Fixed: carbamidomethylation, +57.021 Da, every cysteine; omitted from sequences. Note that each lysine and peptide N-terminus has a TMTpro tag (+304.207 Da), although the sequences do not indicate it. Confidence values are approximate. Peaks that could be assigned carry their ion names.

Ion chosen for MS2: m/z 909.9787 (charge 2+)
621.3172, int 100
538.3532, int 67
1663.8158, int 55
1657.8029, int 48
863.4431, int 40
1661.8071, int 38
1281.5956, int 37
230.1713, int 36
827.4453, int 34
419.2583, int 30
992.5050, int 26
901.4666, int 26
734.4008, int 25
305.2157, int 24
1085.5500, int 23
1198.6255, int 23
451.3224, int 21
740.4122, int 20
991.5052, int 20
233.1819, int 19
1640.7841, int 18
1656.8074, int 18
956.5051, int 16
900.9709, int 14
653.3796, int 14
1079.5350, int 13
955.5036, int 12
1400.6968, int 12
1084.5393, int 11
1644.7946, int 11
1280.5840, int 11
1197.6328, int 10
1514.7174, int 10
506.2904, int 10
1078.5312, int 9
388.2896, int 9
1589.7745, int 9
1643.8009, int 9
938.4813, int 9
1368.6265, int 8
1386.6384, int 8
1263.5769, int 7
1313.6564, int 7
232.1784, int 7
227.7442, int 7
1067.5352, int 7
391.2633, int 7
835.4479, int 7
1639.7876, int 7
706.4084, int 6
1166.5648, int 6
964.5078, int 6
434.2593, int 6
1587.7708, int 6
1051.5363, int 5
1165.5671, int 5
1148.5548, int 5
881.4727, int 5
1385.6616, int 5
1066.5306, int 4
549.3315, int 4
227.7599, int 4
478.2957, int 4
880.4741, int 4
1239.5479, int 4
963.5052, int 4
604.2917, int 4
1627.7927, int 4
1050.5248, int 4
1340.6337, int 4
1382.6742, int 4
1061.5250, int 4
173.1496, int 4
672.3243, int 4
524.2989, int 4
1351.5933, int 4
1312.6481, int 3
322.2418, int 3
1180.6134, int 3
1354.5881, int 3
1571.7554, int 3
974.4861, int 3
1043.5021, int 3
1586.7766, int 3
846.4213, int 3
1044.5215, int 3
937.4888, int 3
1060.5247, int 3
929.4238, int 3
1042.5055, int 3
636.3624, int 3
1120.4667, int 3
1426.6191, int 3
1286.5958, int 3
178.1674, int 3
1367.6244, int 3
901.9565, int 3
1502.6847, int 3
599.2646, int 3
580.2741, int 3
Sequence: no reliable match
Neutral mass: 1817.943 Da

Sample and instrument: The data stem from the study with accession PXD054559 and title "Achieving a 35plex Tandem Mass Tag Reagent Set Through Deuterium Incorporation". Material from Homo sapiens was analysed. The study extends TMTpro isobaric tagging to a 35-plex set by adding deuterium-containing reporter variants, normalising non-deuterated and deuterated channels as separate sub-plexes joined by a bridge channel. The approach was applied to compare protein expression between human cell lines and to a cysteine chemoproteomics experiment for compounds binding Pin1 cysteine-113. The sample: material: cells. The digesting enzyme was trypsin. Fragmentation = HCD.